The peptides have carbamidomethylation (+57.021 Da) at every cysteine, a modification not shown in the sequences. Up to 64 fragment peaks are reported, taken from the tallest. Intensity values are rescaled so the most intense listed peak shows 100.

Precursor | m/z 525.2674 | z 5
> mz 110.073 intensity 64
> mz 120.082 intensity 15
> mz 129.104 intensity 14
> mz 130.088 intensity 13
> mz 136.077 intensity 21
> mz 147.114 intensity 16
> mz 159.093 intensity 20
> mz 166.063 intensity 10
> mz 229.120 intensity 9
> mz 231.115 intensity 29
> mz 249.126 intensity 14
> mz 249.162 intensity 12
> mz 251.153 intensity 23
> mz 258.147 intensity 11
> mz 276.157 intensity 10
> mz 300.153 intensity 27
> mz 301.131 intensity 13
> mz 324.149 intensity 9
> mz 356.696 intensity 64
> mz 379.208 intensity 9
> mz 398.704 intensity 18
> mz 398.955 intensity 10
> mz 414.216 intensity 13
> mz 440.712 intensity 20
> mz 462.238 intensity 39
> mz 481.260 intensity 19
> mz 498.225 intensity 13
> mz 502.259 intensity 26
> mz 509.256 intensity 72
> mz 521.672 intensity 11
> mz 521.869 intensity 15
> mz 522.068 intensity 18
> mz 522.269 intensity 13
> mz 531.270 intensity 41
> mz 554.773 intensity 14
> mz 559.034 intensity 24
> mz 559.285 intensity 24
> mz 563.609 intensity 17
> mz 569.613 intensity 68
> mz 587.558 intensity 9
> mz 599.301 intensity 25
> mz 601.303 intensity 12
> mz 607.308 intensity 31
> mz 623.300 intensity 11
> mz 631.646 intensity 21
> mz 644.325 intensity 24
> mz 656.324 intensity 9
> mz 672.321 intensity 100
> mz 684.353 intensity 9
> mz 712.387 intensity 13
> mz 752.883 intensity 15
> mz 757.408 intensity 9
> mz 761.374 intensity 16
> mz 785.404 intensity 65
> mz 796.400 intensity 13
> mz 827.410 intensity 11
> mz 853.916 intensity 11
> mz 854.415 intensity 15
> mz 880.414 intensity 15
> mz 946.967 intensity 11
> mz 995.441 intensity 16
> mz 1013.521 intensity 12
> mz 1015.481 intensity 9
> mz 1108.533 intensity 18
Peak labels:
| m/z | ion |
|---|---|
| 110.07 | imm(H) |
| 120.08 | imm(F) |
| 129.10 | y1-H2O |
| 130.09 | y1-NH3 |
| 136.08 | imm(Y) |
| 147.11 | y1 |
| 159.09 | imm(W) |
| 229.12 | LD internal |
| 249.13 | a2 |
| 251.15 | IH internal |
| 258.15 | y2-H2O |
| 276.16 | y2 |
| 300.15 | y4++ |
| 301.13 | HY internal |
| 324.15 | HW internal |
| 356.70 | y5++ |
| 414.22 | IHY internal |
| 462.24 | y3 |
| 502.26 | y12+++ |
| 509.26 | b4-H2O |
| 521.67 | precursor-H2O^5 |
| 521.87 | precursor-NH3^5 |
| 522.07 | precursor-NH3^5 iso1 |
| 522.27 | precursor-NH3^5 iso2 |
| 531.27 | y13+++ |
| 569.61 | y14+++ |
| 599.30 | y4 |
| 607.31 | y15+++ |
| 672.32 | b5-H2O |
| 684.35 | y11++ |
| 712.39 | y5 |
| 752.88 | y12++ |
| 785.40 | b6-H2O |
| 796.40 | y13++ |
| 827.41 | y6 |
| 853.92 | y14++ |
| 854.42 | y14++ iso1 |
| 946.97 | b16-H2O++ |
| 1013.52 | b8-H2O |
| 1015.48 | y8 |
Proposed sequence: EFIHYLLDSHRPVGMDIHWEK (99%)
Formula: C121H176N32O32S | Share of listed intensity explained: 73% | Cleavages seen: 12 of 20 | Measured neutral mass: 2621.301 Da

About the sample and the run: Organism(s): Homo sapiens. The digest was prepared with trypsin. Fragmented by HCD.